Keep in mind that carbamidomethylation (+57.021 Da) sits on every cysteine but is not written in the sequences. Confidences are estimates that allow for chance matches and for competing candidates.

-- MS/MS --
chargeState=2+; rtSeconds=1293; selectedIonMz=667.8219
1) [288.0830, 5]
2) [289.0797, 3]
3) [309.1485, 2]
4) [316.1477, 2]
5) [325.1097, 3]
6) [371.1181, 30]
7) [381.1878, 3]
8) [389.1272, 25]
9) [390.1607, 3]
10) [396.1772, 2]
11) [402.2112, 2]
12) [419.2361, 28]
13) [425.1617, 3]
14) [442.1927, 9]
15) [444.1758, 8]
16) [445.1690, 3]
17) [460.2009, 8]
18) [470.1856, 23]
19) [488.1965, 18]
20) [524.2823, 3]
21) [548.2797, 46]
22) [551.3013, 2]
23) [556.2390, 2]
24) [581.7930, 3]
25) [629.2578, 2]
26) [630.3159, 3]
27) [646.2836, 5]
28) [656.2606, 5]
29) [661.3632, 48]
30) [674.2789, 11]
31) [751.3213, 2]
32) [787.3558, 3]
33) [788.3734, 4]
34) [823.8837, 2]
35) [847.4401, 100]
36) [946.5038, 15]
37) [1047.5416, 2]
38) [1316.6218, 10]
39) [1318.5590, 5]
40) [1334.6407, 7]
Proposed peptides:
  DGDTVWIEPFR: 0.99
Monoisotopic mass: 1333.6303 Da; Error: -0.8 ppm; Bond coverage: 7 of 10; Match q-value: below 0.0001; Source protein: 4Fe-4S ferredoxin iron-sulfur binding domain protein (Amuc_0984, B2UQS8); Residues: 97-107; Taxon: Akkermansia muciniphila; Neutral mass: 1333.629 Da; Residues whose order the peaks leave open: D1-G2, P9-R11
Explained peaks:
  419.2361 y3
  548.2797 y4
  661.3632 y5
  847.4401 y6
  946.5038 y7
  1047.5416 y8
  524.2823 y8++
  581.7930 y9++
  288.0830 b3
  389.1272 b4
  488.1965 b5
  674.2789 b6
  787.3558 b7
  402.2112 y3-NH3
  371.1181 b4-H2O
  470.1856 b5-H2O
  656.2606 b6-H2O
  460.2009 a5
  316.1477 internal DTV

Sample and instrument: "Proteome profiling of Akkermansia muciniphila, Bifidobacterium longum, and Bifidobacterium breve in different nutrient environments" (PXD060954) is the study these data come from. The origin of the sample is Akkermansia muciniphila ATCC BAA-835. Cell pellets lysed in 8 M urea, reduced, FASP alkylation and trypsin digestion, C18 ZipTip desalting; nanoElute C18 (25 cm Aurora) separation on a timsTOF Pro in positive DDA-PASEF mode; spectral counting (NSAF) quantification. Sample conditions: strain: ATCC BAA-835; treatment: monoculture; medium: BHI base medium; material: cell pellet; time: 24 h. Enzyme used for proteolysis: trypsin. The instrument used was timsTOF Pro.